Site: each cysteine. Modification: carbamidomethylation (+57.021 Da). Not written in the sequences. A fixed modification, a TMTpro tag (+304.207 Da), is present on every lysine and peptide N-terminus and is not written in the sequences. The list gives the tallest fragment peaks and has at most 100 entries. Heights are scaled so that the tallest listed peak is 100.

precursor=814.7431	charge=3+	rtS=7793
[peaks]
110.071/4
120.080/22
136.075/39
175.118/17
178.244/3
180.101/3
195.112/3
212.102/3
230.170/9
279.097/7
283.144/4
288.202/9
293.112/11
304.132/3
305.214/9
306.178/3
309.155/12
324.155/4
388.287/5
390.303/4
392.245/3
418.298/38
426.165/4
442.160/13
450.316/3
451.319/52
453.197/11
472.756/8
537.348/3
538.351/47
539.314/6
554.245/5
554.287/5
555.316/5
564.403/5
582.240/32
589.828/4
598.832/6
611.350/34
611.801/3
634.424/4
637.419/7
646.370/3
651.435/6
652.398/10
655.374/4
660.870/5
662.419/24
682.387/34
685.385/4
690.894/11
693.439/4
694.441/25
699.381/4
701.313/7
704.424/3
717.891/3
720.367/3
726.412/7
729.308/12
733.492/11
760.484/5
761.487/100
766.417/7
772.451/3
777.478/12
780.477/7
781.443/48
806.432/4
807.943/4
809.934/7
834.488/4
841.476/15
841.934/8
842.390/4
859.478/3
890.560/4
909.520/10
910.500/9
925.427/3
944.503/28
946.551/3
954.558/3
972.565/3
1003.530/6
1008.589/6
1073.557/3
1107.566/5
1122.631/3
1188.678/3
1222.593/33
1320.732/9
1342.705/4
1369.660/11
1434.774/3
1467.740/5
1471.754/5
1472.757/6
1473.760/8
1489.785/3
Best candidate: SFLEYYDFYEVACK 99%
Mods: only the fixed ones; Formula: C103[13C]14H166N18[15N]4O32S; Monoisotopic mass: 2441.2110 Da; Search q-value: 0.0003; Source protein: Ubiquitin-conjugating enzyme E2 Z (UBE2Z, Q9H832); Species: Homo sapiens
Ion assignments: imm(F) (120.080), imm(Y) (136.075), cleaved tag (305.214), y2 2+ (306.178), b1 (392.245), internal YDF (426.165), internal YYD (442.160), y1 (451.319), b2 (539.314), y2 (611.350), b3 (652.398), y3 (682.387), b4 (781.443), y5 (910.500), b5 (944.503), y6 (1073.557), b6 (1107.566), b7 (1222.593), b8 (1369.660)

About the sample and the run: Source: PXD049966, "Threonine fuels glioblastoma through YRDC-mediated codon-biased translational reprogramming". Sampled organism(s): Homo sapiens. enzyme=trypsin. The instrument was Orbitrap Fusion Lumos, and the fragmentation method was HCD.